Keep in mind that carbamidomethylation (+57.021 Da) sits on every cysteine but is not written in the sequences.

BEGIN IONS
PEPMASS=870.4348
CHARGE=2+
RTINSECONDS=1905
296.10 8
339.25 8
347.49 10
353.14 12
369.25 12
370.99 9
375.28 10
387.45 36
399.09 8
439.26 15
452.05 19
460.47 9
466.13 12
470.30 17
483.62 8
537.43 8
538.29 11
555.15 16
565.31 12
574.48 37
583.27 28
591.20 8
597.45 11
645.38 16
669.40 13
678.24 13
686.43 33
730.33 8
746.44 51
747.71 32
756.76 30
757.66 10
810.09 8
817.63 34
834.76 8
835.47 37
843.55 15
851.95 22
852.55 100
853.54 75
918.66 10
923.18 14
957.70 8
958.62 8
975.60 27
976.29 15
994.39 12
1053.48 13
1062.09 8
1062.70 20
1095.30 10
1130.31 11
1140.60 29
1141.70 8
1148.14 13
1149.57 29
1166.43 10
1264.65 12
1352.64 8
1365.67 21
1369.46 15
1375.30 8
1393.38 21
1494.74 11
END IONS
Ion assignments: 460.47 [y4], 574.48 [y5], 645.38 [y6], 746.44 [y7], 817.63 [y8], 918.66 [y9], 975.60 [y10], 1062.70 [y11], 1149.57 [y12], 1264.65 [y13], 1365.67 [y14], 375.28 [b3], 591.20 [b5], 678.24 [b6], 994.39 [b10], 1166.43 [b12], 1494.74 [b15], 957.70 [y10-18], 958.62 [y10-17]
Top hit: NLFTDSSGTATANLTAR
Confidence: confident, 99%
Not ruled out: none
Mods: none | Molecular formula: C72H118N22O28 | Mass error: +3.7 ppm | Share of listed intensity explained: 29% | Bonds covered: 12 of 16 | Protein match: Flagellar hook-associated protein 1 (flgK, A0A5D0WP00) | Location: 371-387 | Precursor neutral mass: 1738.855 Da

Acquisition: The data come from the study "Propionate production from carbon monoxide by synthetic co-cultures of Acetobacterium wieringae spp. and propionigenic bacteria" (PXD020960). The study's record names Acetobacterium wieringae and Anaerotignum neopropionicum DSM 3847. Sample details: strain: Acetobacterium wieringae strain JM + Anaerotignum neopropionicum DSM 3847; material: cell pellet; treatment: carbon monoxide with 20 mM acetate; medium: basal medium with 1 mM formate, 0.1 g/L yeast extract, 20 mM acetate, CO/N2/CO2 (50:30:20) headspace; time: day 15; extract: SDS lysate, in-gel trypsin digest; fraction: gel slice 2. Proteins were digested with trypsin. Precursors were fragmented using CID; instrument: LTQ Orbitrap. Fragment masses are of low resolution, good to about 0.5 m/z.